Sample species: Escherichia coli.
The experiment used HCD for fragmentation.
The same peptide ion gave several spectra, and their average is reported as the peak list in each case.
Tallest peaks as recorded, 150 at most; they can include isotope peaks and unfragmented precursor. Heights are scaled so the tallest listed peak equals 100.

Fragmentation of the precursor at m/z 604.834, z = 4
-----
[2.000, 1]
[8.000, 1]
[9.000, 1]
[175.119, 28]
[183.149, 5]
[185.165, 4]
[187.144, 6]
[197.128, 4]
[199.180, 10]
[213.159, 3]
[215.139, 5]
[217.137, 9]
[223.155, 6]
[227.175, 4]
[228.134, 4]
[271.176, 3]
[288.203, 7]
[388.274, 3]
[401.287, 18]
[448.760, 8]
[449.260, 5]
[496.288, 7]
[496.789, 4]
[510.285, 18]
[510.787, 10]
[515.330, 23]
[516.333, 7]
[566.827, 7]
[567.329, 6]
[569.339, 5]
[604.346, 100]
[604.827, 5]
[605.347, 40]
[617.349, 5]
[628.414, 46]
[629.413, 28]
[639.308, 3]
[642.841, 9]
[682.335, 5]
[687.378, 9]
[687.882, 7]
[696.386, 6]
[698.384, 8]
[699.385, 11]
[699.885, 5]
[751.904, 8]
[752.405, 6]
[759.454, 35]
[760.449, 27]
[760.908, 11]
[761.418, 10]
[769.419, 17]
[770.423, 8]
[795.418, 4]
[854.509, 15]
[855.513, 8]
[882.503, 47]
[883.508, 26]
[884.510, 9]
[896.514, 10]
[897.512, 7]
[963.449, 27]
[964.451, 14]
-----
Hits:
1. LIARDEALHLTGTQ[Deamidated]HMLNLLR [99%]
PTMs: deamidation on Q14; Elemental formula: C105H178N32O31S; Share of listed intensity explained: 70%; Bonds covered: 16 of 20; Protein match: Ribonucleoside-diphosphate reductase 1 subunit beta (nrdB, P69924); Residues: 234-254; Order not shown by the fragments: A3-D5, G12-T13
Assigned peaks:
175.12  y1
187.14  LT-CO internal
197.13  LT-H2O internal
199.18  a2
215.14  LT internal
227.18  b2
228.13  LN internal
271.18  y2-NH3
288.20  y2
401.29  y3
448.76  y7++
449.26  y7++ isotope
510.29  b9++
510.79  b9++ isotope
515.33  y4
516.33  y4 isotope
566.83  b10++
567.33  b10++ isotope
569.34  b5
604.83  precursor++++
617.35  b11++
628.41  y5
629.41  y5 isotope
642.84  y11++
687.38  b13-H2O++
687.88  b13-H2O++ isotope
696.39  b13++
698.38  b6
699.39  y12++
699.89  y12++ isotope
751.90  b14-H2O++
752.41  b14-H2O++ isotope
759.45  y6
760.45  y6 isotope
760.91  b14++
761.42  b14++ isotope
769.42  b7
770.42  b7 isotope
854.51  a8
855.51  a8 isotope
882.50  b8
883.51  b8 isotope
884.51  b8 2nd isotope
896.51  y7
897.51  y7 isotope